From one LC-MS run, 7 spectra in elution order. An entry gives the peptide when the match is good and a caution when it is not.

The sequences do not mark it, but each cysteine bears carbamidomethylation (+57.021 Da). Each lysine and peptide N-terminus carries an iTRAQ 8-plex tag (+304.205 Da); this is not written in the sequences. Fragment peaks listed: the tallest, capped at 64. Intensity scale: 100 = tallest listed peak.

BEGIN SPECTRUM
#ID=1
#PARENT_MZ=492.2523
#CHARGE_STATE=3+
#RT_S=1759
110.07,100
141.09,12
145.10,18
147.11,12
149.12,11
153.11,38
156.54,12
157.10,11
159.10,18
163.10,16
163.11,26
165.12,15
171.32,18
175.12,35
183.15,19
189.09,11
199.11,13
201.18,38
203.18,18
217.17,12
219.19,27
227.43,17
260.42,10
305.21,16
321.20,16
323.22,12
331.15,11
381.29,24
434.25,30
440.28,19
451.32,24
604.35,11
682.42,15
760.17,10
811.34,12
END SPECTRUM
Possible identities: no reliable match
Observed mass: 1473.735 Da

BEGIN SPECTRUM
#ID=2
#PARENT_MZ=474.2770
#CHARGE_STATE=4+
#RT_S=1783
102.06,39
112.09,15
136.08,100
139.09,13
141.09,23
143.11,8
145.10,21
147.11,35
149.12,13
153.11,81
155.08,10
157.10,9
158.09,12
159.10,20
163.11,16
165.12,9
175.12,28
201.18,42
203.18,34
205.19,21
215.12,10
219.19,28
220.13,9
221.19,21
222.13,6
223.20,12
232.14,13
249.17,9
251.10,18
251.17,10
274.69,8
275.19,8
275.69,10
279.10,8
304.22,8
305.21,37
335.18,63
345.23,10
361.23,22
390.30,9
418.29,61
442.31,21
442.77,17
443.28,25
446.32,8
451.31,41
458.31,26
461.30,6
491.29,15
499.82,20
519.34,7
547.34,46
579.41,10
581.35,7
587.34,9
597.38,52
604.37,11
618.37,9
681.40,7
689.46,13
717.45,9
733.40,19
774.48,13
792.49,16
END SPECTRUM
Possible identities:
1) LEADYDKK | very likely, 95%
Elemental formula: C64[13C]21H140N19[15N]3O25 | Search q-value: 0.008 | Observed mass: 1893.079 Da
Assigned peaks: imm E = 102.06 | imm Y = 136.08 | whole tag = 305.21 | a1 = 390.30 | b1 = 418.29 | y2 2+ = 442.31 | y1 = 451.31 | y3 2+ = 499.82 | a2 = 519.34 | b2 = 547.34 | y4 2+ = 581.35 | b3 = 618.37 | b4 = 733.40

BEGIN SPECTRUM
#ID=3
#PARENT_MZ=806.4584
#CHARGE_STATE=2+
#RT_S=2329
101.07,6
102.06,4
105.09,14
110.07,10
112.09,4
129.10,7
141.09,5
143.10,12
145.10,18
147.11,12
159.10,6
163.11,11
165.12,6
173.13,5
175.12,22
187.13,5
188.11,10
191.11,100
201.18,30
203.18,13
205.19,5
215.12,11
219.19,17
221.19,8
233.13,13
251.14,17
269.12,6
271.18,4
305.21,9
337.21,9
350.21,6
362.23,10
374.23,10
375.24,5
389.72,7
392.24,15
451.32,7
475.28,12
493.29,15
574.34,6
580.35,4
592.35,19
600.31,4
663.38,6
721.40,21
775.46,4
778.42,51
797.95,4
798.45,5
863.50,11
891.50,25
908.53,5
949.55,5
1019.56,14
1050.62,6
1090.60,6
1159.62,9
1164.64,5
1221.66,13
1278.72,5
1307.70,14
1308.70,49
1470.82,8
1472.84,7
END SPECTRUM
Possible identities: unknown
Observed mass: 1610.902 Da

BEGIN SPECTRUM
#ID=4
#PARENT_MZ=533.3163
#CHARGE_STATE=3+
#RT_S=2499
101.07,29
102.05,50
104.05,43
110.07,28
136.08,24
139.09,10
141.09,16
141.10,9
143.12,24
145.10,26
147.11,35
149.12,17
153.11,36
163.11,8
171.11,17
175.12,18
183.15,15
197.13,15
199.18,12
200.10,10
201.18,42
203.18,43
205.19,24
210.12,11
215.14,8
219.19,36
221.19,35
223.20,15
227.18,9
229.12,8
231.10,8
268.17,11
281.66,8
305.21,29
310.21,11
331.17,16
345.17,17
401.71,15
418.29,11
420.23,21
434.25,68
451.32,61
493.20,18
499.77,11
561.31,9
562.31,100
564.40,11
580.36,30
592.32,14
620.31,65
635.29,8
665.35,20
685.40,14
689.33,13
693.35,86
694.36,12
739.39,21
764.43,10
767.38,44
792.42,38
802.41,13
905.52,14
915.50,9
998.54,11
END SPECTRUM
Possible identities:
1) EQMVLLEK | very likely, 95%
Elemental formula: C57[13C]14H124N16[15N]2O20S | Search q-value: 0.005 | Observed mass: 1596.927 Da
Assigned peaks: imm Q = 101.07 | imm E = 102.05 | imm M = 104.05 | b1 = 434.25 | y1 = 451.32 | b2 = 562.31 | y2 = 580.36 | a3 = 665.35 | b3 = 693.35 | b4 = 792.42 | b5 = 905.52

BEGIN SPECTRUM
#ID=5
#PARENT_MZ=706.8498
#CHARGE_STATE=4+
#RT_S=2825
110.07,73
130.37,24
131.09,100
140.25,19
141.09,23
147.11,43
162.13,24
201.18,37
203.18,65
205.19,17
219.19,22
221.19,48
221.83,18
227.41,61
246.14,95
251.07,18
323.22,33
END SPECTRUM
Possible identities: none found
Observed mass: 2823.370 Da

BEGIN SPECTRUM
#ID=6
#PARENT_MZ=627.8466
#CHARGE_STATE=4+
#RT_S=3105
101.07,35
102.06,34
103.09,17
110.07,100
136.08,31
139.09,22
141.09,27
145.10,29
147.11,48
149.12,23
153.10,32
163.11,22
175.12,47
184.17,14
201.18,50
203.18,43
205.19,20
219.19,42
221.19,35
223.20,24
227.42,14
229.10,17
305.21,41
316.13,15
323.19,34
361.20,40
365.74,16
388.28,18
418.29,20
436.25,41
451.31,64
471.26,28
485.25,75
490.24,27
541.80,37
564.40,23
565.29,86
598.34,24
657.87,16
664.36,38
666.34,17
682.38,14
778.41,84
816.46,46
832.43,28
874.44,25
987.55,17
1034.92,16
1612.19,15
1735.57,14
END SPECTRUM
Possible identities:
1) MEVNVPDKLAVVDEWR | near certain, 98%
Elemental formula: C98[13C]14H182N28[15N]2O32S | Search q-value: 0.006 | Observed mass: 2507.357 Da
Assigned peaks: imm E = 102.06 | y1 = 175.12 | y2 = 361.20 | b1 = 436.25 | y8-H2O 2+ = 485.25 | y3 = 490.24 | b2 = 565.29 | b3 = 664.36 | b4 = 778.41 | y11 2+ = 816.46 | y7 = 874.44

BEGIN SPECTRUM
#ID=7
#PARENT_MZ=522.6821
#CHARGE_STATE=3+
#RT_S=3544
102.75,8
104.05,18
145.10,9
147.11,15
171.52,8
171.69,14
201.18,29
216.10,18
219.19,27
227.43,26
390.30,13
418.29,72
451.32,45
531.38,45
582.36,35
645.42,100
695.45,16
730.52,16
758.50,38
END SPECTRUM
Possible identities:
1) LINLLLMK | very likely, 95%
Elemental formula: C59[13C]14H132N16[15N]2O16S | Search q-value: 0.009 | Observed mass: 1565.024 Da
Assigned peaks: imm M = 104.05 | a1 = 390.30 | b1 = 418.29 | y1 = 451.32 | b2 = 531.38 | y2 = 582.36 | b3 = 645.42 | y3 = 695.45 | b4 = 758.50

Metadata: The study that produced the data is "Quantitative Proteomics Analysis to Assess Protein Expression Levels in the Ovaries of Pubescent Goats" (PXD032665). Organism: Capra hircus. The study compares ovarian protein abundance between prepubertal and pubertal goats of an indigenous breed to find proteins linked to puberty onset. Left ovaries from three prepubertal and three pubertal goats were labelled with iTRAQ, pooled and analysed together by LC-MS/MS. Sample details: strain: Anhui white goat; material: ovary; itraq mix: prepubertal and pubertal ovaries. The protease here was trypsin. Source instrument: Q Exactive HF.